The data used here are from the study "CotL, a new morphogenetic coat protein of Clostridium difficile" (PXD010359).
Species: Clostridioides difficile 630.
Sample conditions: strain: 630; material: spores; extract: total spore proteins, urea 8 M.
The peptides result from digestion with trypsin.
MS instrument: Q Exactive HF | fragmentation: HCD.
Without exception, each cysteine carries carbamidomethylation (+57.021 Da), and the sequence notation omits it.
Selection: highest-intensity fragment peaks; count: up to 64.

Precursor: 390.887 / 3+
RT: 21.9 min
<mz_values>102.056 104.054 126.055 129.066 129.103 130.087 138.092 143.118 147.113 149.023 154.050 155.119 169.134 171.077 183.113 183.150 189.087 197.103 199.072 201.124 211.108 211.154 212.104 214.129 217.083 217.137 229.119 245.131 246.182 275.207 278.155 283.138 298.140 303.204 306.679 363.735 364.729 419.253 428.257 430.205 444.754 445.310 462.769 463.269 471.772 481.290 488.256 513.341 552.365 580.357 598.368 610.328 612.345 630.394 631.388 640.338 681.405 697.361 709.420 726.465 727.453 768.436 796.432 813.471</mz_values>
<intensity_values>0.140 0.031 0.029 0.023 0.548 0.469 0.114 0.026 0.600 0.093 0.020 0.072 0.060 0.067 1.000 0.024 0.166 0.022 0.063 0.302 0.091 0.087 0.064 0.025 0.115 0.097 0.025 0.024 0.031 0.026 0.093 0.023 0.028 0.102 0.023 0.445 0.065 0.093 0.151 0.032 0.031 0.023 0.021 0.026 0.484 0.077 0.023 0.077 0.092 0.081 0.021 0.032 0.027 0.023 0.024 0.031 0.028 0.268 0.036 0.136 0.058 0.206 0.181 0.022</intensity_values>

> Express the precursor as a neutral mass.
Applying (m/z − 1.00728) × 3 yields 1169.639 Da.

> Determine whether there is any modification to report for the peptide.
No, none to report.

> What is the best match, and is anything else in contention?
EVSEGRPIGVK (99%)

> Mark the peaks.
y1 (147.11), y1-18 (129.10), y9^2+ (471.77), y1-17 (130.09), y7^2+ (363.74), a2 (201.12), internal-SE-28 (189.09), y8^2+ (428.26), a1 (102.06), y7 (726.47), internal-SE (217.08), y3 (303.20), y8-18^2+ (419.25), b2-18 (211.11), y5 (513.34), internal-SE-18 (199.07), internal-SEGR (430.21), y2 (246.18), b3-18 (298.14), internal-GR (214.13), b2 (229.12), y9-18^2+ (462.77)

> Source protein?
Oxidative stress glutamate synthase (CD630_08280, Q18A21), residues 288 to 298.

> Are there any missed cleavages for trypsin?
No missed sites.

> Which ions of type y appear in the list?
y1, y2, y3, y5, y7, y8 and y9.

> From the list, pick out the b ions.
b2.